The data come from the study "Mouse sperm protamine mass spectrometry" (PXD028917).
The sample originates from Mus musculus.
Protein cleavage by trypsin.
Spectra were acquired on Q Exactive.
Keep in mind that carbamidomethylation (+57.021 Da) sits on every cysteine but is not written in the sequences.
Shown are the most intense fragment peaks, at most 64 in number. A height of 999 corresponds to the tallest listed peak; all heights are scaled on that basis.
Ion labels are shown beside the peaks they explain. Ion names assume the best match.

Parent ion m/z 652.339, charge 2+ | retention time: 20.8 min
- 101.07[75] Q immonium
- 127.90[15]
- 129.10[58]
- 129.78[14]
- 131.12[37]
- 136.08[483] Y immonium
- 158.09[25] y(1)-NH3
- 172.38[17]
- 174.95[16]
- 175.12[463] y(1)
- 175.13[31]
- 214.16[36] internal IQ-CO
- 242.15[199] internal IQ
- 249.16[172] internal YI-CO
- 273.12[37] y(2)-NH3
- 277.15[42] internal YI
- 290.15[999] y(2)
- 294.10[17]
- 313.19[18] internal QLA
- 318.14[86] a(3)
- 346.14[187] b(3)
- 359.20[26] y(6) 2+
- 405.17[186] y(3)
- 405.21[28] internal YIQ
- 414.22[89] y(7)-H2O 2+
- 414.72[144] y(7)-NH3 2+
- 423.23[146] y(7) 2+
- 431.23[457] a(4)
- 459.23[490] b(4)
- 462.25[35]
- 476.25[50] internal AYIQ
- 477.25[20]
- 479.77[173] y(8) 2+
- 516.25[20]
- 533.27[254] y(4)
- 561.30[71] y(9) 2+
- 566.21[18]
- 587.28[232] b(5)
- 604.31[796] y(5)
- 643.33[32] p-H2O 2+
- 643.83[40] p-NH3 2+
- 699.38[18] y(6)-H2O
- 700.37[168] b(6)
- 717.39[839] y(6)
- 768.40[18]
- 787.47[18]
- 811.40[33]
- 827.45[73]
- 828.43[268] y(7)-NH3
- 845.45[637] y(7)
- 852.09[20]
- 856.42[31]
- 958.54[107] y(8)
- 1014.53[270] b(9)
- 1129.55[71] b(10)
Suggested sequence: [Gln->pyro-Glu]-QAYIQLAKDDR (very strong, 99%)
Modifications: cyclisation to pyroglutamate on the N-terminus; Calculated mass: 1302.6568 Da; Intensity explained: 94%; Bonds covered: 9 of 10; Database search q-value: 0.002; Protein: Transcription factor A, mitochondrial (Tfam, P40630); Position in protein: 197-207; Protein's organism: Mus musculus; Residues whose order the peaks leave open: Q1-A2